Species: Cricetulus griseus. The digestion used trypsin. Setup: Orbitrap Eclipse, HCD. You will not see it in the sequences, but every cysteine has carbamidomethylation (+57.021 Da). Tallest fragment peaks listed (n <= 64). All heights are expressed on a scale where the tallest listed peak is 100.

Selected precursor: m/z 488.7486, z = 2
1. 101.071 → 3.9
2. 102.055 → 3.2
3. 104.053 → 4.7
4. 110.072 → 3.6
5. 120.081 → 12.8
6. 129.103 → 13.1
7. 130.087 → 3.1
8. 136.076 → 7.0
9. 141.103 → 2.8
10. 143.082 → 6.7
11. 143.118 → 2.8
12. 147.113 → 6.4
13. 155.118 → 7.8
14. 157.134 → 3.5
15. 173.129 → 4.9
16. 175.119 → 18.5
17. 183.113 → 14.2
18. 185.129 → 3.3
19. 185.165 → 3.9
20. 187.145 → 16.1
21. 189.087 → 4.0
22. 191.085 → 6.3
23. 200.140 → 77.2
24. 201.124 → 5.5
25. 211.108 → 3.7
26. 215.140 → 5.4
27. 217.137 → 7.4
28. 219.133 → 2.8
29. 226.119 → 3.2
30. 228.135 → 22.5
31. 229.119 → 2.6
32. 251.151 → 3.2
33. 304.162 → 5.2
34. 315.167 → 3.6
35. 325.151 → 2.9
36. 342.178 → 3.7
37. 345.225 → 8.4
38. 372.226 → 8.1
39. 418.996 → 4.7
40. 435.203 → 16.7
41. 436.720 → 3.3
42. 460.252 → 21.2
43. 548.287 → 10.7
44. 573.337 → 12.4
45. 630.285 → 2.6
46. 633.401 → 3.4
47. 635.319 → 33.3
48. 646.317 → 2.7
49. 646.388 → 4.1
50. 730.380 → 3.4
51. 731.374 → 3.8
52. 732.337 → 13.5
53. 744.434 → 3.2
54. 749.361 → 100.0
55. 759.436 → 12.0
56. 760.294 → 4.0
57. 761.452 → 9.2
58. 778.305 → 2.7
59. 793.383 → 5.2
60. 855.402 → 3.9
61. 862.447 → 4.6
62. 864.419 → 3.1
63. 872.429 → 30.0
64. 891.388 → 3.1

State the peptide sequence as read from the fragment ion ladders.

The precursor at m/z 488.7486 with charge 2+ has a neutral mass of 975.483 Da.

y series from the C-terminal end, starting value H2O + H+ (19.018):
y1 175.119: +156.101 = R
y2 304.162: +129.043 = E
y3 435.203: +131.041 = M
y4 548.287: +113.084 = L/I
y5 635.319: +87.032 = S
y6 749.361: +114.042 = N
y7 862.447: +113.086 = L/I
The last y ion falls 114.04 short of MH+, which corresponds to N

From a start of one proton (1.007), the b ions read from the N-terminal end:
b2 228.135: +227.128 = maybe A + R, or L/I + N, or Q + V; order not shown
b3 342.178: +114.043 = N

The spectrum is assigned to NLNSLMER, calculated mass 975.481 Da. Telling L from I takes more than these masses.

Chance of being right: 99%
Interpreted peaks: y1 (175.119); y2 (304.162); y3 (435.203); y4 (548.287); y5 (635.319); y6 (749.361); y7 (862.447); b2 (228.135); b3 (342.178); y6-NH3 (732.337); b2-NH3 (211.108); b3-NH3 (325.151); a2 (200.140); internal-SL-CO (173.129); internal-SL-H2O (183.113); internal-SL (201.124); internal-LNS (315.167); immonium E (102.055); immonium M (104.053)